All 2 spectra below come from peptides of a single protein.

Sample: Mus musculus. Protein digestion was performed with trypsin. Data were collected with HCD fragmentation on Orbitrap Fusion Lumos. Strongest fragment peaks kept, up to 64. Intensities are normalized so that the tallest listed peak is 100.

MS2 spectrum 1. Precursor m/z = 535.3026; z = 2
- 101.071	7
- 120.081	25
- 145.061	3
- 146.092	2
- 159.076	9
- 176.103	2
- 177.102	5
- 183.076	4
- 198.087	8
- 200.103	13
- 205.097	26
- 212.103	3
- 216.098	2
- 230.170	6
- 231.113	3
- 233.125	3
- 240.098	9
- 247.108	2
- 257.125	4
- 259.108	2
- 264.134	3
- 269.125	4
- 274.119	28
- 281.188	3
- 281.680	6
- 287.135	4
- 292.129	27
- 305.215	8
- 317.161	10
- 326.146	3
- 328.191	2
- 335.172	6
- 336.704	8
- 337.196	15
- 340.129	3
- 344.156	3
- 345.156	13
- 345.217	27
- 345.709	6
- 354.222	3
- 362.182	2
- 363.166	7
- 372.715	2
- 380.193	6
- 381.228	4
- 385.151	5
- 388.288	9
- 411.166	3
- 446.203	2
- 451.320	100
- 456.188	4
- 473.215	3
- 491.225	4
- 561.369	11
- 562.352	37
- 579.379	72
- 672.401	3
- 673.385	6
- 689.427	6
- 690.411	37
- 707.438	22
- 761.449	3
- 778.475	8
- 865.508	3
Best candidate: FGSAQQK(tmtpro), probability 98%
Labelled peaks:
| m/z | ion |
|---|---|
| 101.071 | imm. Q |
| 120.081 | imm. F |
| 145.061 | int GS |
| 159.076 | int SA |
| 177.102 | a2 |
| 198.087 | int GSA-H2O |
| 200.103 | int AQ |
| 205.097 | b2 |
| 216.098 | int GSA |
| 257.125 | int QQ |
| 264.134 | a3 |
| 269.125 | int SAQ-H2O |
| 274.119 | b3-H2O |
| 287.135 | int SAQ |
| 292.129 | b3 |
| 305.215 | intact tag |
| 335.172 | a4 |
| 344.156 | int GSAQ |
| 345.156 | b4-H2O |
| 363.166 | b4 |
| 381.228 | y4-NH3(2+) |
| 451.320 | y1 |
| 473.215 | b5-H2O |
| 491.225 | b5 |
| 561.369 | y2-H2O |
| 562.352 | y2-NH3 |
| 579.379 | y2 |
| 689.427 | y3-H2O |
| 690.411 | y3-NH3 |
| 707.438 | y3 |
| 761.449 | y4-NH3 |
| 778.475 | y4 |
| 865.508 | y5 |

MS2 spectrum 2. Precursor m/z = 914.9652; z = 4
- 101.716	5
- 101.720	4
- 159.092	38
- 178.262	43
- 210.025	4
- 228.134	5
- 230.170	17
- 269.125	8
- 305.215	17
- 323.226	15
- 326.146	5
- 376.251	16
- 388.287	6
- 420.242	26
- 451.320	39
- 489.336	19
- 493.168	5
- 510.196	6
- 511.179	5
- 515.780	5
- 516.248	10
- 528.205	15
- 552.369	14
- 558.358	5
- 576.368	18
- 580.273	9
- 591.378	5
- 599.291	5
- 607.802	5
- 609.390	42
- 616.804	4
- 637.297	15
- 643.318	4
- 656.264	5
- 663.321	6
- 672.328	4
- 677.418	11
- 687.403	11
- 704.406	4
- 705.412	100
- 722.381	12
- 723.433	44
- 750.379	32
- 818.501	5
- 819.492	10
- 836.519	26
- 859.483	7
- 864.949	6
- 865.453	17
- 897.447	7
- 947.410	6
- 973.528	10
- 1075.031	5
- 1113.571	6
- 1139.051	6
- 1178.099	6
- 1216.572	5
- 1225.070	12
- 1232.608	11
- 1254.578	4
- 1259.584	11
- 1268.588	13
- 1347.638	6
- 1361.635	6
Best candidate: (tmtpro)-ALSEPGNGSDAGAASTTAREEGDSWVLNGTK(tmtpro), probability 99%
Labelled peaks:
| m/z | ion |
|---|---|
| 159.092 | imm. W |
| 228.134 | int LN |
| 269.125 | int PGN |
| 305.215 | intact tag |
| 326.146 | int PGNG |
| 376.251 | b1 |
| 451.320 | y1 |
| 489.336 | b2 |
| 528.205 | int PGNGSD |
| 552.369 | y2 |
| 558.358 | b3-H2O |
| 576.368 | b3 |
| 591.378 | y3-H2O |
| 609.390 | y3 |
| 677.418 | a4 |
| 687.403 | b4-H2O |
| 705.412 | b4 |
| 723.433 | y4 |
| 818.501 | y5-H2O |
| 819.492 | y5-NH3 |
| 836.519 | y5 |
| 859.483 | b6 |
| 973.528 | b7 |
| 1113.571 | y18(2+) |
| 1139.051 | b21(2+) |
| 1216.572 | b23-NH3(2+) |
| 1225.070 | b23(2+) |
| 1232.608 | b10 |
| 1259.584 | b24-H2O(2+) |
| 1268.588 | b24(2+) |
| 1361.635 | b25(2+) |

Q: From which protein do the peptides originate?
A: Short-chain specific acyl-CoA dehydrogenase, mitochondrial (Acads, Q07417).

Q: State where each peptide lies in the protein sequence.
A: FGSAQQK (130-136), ALSEPGNGSDAGAASTTAREEGDSWVLNGTK (153-183).

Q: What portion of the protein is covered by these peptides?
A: 9% coverage, from 38 of 412 residues.